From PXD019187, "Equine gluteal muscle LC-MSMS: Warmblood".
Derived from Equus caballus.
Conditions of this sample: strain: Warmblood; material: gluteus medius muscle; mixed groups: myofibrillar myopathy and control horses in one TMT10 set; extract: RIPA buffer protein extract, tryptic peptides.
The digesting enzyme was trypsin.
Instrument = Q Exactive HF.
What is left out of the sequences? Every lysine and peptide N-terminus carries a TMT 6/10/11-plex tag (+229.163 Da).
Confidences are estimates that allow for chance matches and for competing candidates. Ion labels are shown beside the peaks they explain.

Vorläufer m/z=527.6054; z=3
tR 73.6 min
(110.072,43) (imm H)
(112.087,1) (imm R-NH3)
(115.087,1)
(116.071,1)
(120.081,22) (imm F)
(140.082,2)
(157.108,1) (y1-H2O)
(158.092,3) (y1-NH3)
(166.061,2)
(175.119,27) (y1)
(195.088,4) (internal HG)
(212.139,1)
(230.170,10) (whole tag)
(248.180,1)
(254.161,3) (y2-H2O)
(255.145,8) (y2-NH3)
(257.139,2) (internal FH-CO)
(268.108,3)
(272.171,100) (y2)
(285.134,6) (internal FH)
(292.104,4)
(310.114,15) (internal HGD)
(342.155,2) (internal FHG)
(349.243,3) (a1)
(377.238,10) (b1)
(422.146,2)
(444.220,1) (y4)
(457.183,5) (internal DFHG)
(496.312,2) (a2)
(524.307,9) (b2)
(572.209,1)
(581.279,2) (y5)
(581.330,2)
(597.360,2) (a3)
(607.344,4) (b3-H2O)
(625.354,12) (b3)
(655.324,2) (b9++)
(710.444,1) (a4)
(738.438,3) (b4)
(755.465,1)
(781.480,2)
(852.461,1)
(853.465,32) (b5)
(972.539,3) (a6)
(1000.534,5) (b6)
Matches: {"FFTLDFHGDPR": "very high, 99%"}
Monoisotopic mass: 1579.7986 Da; Cleavages seen: 9 of 10; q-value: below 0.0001; Neutral mass: 1579.794 Da